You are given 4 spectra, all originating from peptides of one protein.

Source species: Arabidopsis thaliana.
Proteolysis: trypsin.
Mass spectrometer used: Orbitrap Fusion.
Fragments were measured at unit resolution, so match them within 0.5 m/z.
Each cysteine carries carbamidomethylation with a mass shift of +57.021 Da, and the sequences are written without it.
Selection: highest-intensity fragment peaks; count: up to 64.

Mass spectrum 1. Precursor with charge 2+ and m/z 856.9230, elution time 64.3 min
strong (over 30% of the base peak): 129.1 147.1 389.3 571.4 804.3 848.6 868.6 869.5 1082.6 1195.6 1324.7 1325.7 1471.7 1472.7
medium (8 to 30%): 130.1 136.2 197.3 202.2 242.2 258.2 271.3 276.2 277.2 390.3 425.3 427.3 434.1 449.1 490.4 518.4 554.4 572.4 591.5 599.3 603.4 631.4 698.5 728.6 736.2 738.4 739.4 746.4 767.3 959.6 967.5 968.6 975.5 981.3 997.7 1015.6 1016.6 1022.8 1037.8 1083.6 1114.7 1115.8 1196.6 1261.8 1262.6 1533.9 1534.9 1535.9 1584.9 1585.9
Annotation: 129.1 -> y1-H2O; 147.1 -> y1; 242.2 -> b2; 258.2 -> y2-H2O; 276.2 -> y2; 389.3 -> y3 or b3; 427.3 -> y7 2+; 490.4 -> a4; 518.4 -> b4; 591.5 -> y5; 603.4 -> a5; 631.4 -> b5; 738.4 -> y6; 739.4 -> y6 isotope; 746.4 -> b6; 967.5 -> y8; 968.6 -> y8 isotope; 975.5 -> b8; 1082.6 -> y9; 1083.6 -> y9 isotope; 1195.6 -> y10; 1196.6 -> y10 isotope; 1324.7 -> y11 or b11; 1471.7 -> y12; 1472.7 -> y12 isotope; 1584.9 -> y13; 1585.9 -> y13 isotope
Top candidate: KIFEIDNDFSDLEK (confidence 99%)

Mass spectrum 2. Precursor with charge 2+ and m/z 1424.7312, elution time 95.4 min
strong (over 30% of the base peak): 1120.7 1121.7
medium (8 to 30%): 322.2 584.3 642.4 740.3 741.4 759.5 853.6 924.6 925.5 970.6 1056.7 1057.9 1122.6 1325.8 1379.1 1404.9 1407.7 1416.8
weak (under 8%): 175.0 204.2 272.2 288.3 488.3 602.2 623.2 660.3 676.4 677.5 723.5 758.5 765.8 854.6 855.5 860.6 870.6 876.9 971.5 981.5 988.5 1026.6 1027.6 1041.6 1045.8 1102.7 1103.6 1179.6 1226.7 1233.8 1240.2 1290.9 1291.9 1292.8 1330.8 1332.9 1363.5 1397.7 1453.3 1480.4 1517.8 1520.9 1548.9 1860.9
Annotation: 322.2 -> y2; 584.3 -> y4; 642.4 -> b7-H2O; 660.3 -> b7; 723.5 -> y6-NH3; 740.3 -> y6; 759.5 -> b8; 853.6 -> y7; 854.6 -> y7 isotope; 870.6 -> b9-NH3; 924.6 -> y8; 925.5 -> y8 isotope; 970.6 -> b10-H2O; 981.5 -> y19 2+; 988.5 -> b10; 1027.6 -> b11-H2O; 1102.7 -> y10-H2O; 1120.7 -> y10; 1121.7 -> y10 isotope; 1233.8 -> y11; 1290.9 -> y12; 1291.9 -> y12 isotope; 1404.9 -> y13; 1517.8 -> y14; 1860.9 -> y18
Top candidate: TTGLTDAVQTGTGQLNGIPVALGVM[+15.9949]DFR (confidence 99%)

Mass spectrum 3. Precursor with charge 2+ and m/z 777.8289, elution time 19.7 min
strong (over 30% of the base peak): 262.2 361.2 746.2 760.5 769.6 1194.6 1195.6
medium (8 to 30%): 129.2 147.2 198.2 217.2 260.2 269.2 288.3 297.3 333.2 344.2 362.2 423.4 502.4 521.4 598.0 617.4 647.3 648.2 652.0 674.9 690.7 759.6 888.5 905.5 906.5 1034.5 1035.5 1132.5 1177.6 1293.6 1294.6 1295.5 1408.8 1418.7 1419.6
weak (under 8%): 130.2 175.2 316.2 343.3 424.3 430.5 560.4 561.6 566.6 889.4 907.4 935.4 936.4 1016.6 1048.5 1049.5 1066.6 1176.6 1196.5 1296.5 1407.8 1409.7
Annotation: 129.2 -> y1-H2O; 147.2 -> y1; 260.2 -> y2; 262.2 -> b2; 333.2 -> a3; 343.3 -> b3-H2O; 344.2 -> b3-NH3; 361.2 -> b3; 362.2 -> b3 isotope; 423.4 -> y3; 424.3 -> y3 isotope; 521.4 -> b4; 560.4 -> y4; 598.0 -> y9 2+; 617.4 -> y5; 647.3 -> y10 2+; 760.5 -> y6-NH3 or b6-H2O; 888.5 -> y7-NH3; 889.4 -> y7-NH3 isotope; 905.5 -> y7; 906.5 -> y7 isotope; 1016.6 -> y8-H2O; 1034.5 -> y8; 1035.5 -> y8 isotope; 1132.5 -> b9; 1176.6 -> y9-H2O; 1177.6 -> y9-NH3; 1194.6 -> y9; 1195.6 -> y9 isotope; 1293.6 -> y10; 1294.6 -> y10 isotope; 1407.8 -> y11
Top candidate: M[+15.9949]NVCEQCGHYLK (confidence 99%)

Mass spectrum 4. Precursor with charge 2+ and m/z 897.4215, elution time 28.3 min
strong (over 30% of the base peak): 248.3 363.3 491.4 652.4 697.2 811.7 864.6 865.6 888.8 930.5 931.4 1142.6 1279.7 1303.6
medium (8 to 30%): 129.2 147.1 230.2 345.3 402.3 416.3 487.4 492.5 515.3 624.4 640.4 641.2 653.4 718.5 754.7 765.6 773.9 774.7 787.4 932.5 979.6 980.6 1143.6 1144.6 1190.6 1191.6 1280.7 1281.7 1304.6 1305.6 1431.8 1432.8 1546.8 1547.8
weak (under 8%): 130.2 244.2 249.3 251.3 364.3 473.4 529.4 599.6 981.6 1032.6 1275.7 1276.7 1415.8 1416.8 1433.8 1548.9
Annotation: 129.2 -> y1-H2O; 147.1 -> y1; 230.2 -> y2-H2O; 248.3 -> y2; 345.3 -> y3-H2O; 363.3 -> y3; 364.3 -> y3 isotope; 402.3 -> b4; 473.4 -> y4-H2O; 491.4 -> y4; 492.5 -> y4 isotope; 515.3 -> b5; 624.4 -> a6; 640.4 -> y10 2+; 652.4 -> b6; 653.4 -> b6 isotope; 697.2 -> y11 2+; 754.7 -> y12 2+; 787.4 -> a7; 811.7 -> y13 2+; 864.6 -> y7; 865.6 -> y7 isotope; 888.8 -> parent-H2O 2+; 930.5 -> b8; 931.4 -> b8 isotope; 979.6 -> y8; 980.6 -> y8 isotope; 1142.6 -> y9; 1143.6 -> y9 isotope; 1190.6 -> b10; 1191.6 -> b10 isotope; 1275.7 -> a11; 1279.7 -> y10; 1280.7 -> y10 isotope; 1303.6 -> b11; 1304.6 -> b11 isotope; 1431.8 -> b12; 1432.8 -> b12 isotope; 1546.8 -> b13; 1547.8 -> b13 isotope
Top candidate: GDNDLHYDPYIKDTK (confidence 99%)

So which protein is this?
Acetyl-coenzyme A carboxylase carboxyl transferase subunit beta, chloroplastic (accD, P56765).

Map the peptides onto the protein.
KIFEIDNDFSDLEK (103-116), GDNDLHYDPYIKDTK (133-147), MNVCEQCGHYLK (244-255), TTGLTDAVQTGTGQLNGIPVALGVMDFR (303-330).

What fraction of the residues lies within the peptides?
The peptides cover 69 of the 488 residues, i.e. 14%.